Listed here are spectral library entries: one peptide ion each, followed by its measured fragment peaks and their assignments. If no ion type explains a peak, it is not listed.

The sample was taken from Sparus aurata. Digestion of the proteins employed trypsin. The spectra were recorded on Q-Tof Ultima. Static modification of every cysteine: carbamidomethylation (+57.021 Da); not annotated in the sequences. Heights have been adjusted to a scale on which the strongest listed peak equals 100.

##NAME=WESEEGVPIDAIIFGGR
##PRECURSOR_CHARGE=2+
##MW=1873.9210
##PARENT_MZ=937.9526
272.139 [2] y3-NH3
288.138 [3] a2
289.160 [3] y3
316.130 [11] b2
326.174 [6] int. PID
346.127 [4] int. ESE
397.207 [13] int. PIDA
413.237 [2] int. IDAI
419.204 [3] y4-NH3
436.233 [8] y4
510.291 [10] int. PIDAI
514.190 [3] b4-H2O
532.207 [2] b4
549.315 [7] y5
700.265 [2] b6-H2O
733.438 [41] y7
799.335 [2] b7-H2O
817.339 [2] b7
831.447 [2] y8-NH3
848.466 [7] y8
961.546 [3] y9
1040.589 [3] y10-H2O
1058.601 [100] y10
1157.668 [4] y11
1214.695 [16] y12
1325.732 [2] y13-H2O
1343.732 [5] y13
1472.781 [2] y14
1559.797 [8] y15
Assignment confidence: 99%